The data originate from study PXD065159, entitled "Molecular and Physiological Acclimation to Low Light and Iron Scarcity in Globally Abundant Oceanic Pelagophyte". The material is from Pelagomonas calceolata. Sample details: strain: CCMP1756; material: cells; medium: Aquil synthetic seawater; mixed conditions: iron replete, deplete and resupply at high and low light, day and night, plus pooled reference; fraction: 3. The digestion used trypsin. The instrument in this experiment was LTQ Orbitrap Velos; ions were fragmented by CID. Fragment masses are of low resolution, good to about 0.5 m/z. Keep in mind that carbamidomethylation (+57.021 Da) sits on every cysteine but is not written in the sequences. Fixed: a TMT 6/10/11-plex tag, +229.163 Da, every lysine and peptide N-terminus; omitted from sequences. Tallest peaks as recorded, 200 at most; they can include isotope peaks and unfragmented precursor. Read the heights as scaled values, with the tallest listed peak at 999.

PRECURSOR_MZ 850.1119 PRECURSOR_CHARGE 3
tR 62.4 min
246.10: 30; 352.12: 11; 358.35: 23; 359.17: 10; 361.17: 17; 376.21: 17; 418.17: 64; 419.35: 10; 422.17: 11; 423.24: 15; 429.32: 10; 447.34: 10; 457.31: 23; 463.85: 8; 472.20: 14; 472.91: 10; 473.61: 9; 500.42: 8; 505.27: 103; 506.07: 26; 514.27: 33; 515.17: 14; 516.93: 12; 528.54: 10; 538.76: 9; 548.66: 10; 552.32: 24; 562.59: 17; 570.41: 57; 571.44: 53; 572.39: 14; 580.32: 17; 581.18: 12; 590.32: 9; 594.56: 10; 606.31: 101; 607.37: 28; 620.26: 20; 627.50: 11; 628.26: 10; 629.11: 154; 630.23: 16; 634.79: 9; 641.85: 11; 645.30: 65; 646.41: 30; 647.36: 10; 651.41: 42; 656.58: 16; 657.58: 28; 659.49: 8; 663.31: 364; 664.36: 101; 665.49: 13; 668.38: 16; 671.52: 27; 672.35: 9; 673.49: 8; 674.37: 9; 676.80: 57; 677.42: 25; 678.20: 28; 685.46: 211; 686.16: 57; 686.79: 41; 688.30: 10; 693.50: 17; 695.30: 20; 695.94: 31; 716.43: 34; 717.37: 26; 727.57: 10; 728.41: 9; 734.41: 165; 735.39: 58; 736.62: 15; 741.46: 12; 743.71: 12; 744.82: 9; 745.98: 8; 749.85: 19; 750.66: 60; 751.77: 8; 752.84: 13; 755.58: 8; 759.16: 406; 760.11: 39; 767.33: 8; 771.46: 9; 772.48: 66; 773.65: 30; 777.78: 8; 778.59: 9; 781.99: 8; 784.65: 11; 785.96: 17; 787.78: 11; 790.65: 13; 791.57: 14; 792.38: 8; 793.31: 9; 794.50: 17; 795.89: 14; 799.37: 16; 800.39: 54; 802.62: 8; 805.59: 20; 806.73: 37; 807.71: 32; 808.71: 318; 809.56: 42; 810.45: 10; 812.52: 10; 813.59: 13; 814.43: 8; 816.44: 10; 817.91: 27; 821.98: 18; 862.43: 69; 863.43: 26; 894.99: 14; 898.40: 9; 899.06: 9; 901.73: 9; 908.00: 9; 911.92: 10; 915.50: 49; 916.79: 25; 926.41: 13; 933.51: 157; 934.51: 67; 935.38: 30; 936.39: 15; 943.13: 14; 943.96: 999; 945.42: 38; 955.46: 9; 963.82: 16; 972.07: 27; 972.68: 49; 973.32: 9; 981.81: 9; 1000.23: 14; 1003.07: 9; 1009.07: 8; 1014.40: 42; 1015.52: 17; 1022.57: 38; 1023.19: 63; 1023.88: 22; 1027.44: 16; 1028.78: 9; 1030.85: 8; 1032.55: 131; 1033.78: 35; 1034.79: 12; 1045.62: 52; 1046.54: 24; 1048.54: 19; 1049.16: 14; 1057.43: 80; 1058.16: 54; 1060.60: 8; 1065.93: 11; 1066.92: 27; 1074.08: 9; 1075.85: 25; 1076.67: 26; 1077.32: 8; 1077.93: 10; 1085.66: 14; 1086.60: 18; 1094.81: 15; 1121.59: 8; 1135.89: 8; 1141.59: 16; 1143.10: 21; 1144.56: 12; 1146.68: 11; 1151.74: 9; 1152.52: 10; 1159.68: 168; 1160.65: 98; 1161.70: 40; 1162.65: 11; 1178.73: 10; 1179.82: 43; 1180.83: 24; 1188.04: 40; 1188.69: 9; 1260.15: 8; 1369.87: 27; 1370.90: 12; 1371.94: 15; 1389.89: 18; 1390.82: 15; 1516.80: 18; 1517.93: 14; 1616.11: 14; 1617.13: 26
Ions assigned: 246.10 = y2, 418.17 = y4, 505.27 = y5, 606.31 = y6, 663.31 = y7, 734.41 = y8, 862.43 = y9, 933.51 = y10, 1032.55 = y11, 695.30 = y14²⁺, 457.31 = b3, 570.41 = b4, 657.58 = b5, 772.48 = b6, 1045.62 = b9, 1159.68 = b10, 629.11 = b11²⁺, 1369.87 = b12, 685.46 = b12²⁺, 759.16 = b13²⁺, 808.71 = b14²⁺, 943.96 = b17²⁺, 972.07 = b18²⁺, 1022.57 = b19²⁺, 645.30 = y7-H2O, 716.43 = y8-H2O, 915.50 = y10-H2O, 1143.10 = b22-H2O²⁺, 419.35 = y4 isotope, 506.07 = y5 isotope, 607.37 = y6 isotope, 664.36 = y7 isotope, 735.39 = y8 isotope, 773.65 = b6 isotope, 863.43 = y9 isotope, 1160.65 = b10 isotope, 1370.90 = b12 isotope
Candidate sequences: {"GGLISDATTNPLFVAQAGTSGDAR": "99%"}
Chemical formula: C106[13C]4H179N30[15N]O38
Matched intensity: 59%
Bond coverage: 17 of 23
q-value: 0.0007
Protein: Transaldolase (PECAL_1P19040, A0A8J2S7B9)
Protein positions: 59-82
Protein's organism: Pelagomonas calceolata
Neutral mass: 2547.314 Da
Order not fixed by the main ion series: G1-L3, A7-T9, G21-D22, A23-R24